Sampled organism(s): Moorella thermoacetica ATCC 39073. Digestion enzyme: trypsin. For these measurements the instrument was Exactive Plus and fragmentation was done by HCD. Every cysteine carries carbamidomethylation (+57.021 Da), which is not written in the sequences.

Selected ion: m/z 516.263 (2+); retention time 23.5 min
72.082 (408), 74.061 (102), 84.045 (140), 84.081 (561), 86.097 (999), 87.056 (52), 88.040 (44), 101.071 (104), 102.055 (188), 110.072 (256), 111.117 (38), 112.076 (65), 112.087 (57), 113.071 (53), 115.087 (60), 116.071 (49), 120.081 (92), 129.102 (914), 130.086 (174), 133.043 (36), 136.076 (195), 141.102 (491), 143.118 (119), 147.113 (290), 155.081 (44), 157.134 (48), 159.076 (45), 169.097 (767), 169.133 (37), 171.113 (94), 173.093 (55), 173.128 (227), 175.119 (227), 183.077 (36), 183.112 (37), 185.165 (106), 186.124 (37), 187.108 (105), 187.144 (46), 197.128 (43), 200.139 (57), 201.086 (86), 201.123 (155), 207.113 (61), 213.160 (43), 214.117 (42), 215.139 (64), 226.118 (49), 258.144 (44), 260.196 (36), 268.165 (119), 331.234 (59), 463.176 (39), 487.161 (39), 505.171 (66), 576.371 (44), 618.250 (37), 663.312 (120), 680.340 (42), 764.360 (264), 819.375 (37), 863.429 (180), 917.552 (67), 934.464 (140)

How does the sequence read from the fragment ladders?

Since the precursor at m/z 516.263 has charge 2+, its neutral mass is 1030.511 Da.

y series, C-terminal residue first, counted from water plus a proton (19.018):
y1 147.113: +128.095 = K
y2 260.196: +113.083 = L/I
y3 331.234: +71.038 = A
y(n) 663.312: +332.078 = a gap, not read here
y(n) 764.360: +101.048 = T
y(n) 863.429: +99.069 = V
y(n) 934.464: +71.035 = A
From the last y ion to the intact peptide (MH+): 97.05 = P

b fragments, read from the N-terminus, starting with one proton (1.007):
b2 169.097: +168.090 = a gap that fits A + P (order open)
b3 268.165: +99.068 = V

These steps get as far as PAVT{332.078}ALK, leaving the gaps open. Read L as L or I.

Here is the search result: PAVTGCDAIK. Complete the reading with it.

Gap 332.078 -> GC[Carbamidomethyl]D (332.079)
Calculated mass 1030.512 Da; observed 1030.511 Da.

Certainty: very strong, 99%
Peak labels: 72.08 immonium V, 74.06 immonium T, 84.08 immonium K-NH3, 86.10 immonium L/I, 88.04 immonium D, 129.10 y(1)-H2O, 130.09 y(1)-NH3, 133.04 immonium C(cam), 141.10 a(2), 143.12 int AV-CO, 147.11 y(1), 159.08 int TG, 169.10 b(2), 171.11 int AV, 173.13 int VT-CO, 183.11 int VT-H2O, 201.12 int VT, 258.14 int VTG, 260.20 y(2), 268.17 b(3), 331.23 y(3), 663.31 y(6), 764.36 y(7), 863.43 y(8), 934.46 y(9)